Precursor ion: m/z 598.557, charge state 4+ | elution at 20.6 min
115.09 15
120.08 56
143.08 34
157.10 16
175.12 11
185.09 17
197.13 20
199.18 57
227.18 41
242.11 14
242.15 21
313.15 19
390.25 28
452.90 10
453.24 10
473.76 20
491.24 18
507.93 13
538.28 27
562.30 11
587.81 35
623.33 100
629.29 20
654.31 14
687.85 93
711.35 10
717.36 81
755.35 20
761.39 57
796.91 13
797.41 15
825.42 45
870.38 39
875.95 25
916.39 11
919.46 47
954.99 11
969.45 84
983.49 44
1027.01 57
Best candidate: AAVPSGASTGAFEAVELRDGDKSR (0.99)
Chemical formula: C100H163N31O37; Calculated monoisotopic mass: 2390.1826 Da; Explained intensity: 74%; Backbone bonds with an ion: 18 of 23; Protein: Enolase (eno, A0A8S0W6A8); Protein positions: 35-58; Organism: Acididesulfobacillus acetoxydans; Stretches of unproven order: L17-D19, G20-D21, K22-S23
Identified fragments:
175.12 → y1
390.25 → y3
562.30 → y5
473.76 → y8²⁺
538.28 → y9²⁺
587.81 → y10²⁺
623.33 → y11²⁺
687.85 → y12²⁺
761.39 → y13²⁺
507.93 → y13³⁺
796.91 → y14²⁺
825.42 → y15²⁺
875.95 → y16²⁺
919.46 → y17²⁺
954.99 → y18²⁺
983.49 → y19²⁺
1027.01 → y20²⁺
717.36 → y21³⁺
143.08 → b2
242.15 → b3
115.09 → a2
157.10 → int. PS-CO
185.09 → int. PS
197.13 → int. VP
242.11 → int. PSG
313.15 → int. PSGA
120.08 → Imm-F
797.41 → y14²⁺+i
Probable second peptide in the scan: IIVDTYGGMAR/2 at m/z 598.31, with b2 227.18, y5 491.24, y6 654.31, y7 755.35, y8 870.38, y9 969.45

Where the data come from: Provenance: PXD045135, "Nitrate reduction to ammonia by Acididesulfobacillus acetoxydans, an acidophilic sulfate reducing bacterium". The origin of the sample is Acididesulfobacillus acetoxydans. Protease: trypsin. Fragmentation: HCD; instrument: Orbitrap Exploris 480.